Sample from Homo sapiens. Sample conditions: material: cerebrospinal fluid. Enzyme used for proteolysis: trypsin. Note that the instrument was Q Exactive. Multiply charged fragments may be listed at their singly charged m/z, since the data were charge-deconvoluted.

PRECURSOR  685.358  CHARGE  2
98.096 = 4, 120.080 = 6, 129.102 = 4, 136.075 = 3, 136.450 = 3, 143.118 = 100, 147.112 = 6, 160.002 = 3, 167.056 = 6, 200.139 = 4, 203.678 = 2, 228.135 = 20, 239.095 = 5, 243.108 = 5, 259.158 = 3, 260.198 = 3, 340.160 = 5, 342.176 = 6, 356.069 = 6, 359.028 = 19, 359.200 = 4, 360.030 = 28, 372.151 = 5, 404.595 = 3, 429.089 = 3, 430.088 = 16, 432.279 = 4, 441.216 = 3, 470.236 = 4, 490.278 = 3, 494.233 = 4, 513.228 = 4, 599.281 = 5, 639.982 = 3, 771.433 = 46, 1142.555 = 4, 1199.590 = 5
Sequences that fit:
  (+57.02)-LGNQEPGGQTALK | 0.90
Mods: carbamidomethylation on the N-terminus; Elemental formula: C57H96N18O21; Intensity explained: 62%; From protein: Alpha-2-antiplasmin (SERPINF2, P08697); Residues: 52-64; Taxon: Homo sapiens; Measured neutral mass: 1368.701 Da; Order not fixed by the main ion series: P6-Q9, T10-A11
Marked peaks: 147.112 is y1 +K, 260.198 is y2 +L, 432.279 is y4 +TA, 771.433 is y8, 1199.590 is y12, 228.135 is b2 +(+57.02)-LG, 342.176 is b3 +N, 470.236 is b4 +Q, 599.281 is b5 +E, 129.102 is y1-H2O, 143.118 is a1, 200.139 is a2, 243.108 is int NQ, 340.160 is int PGGQ, 372.151 is int NQE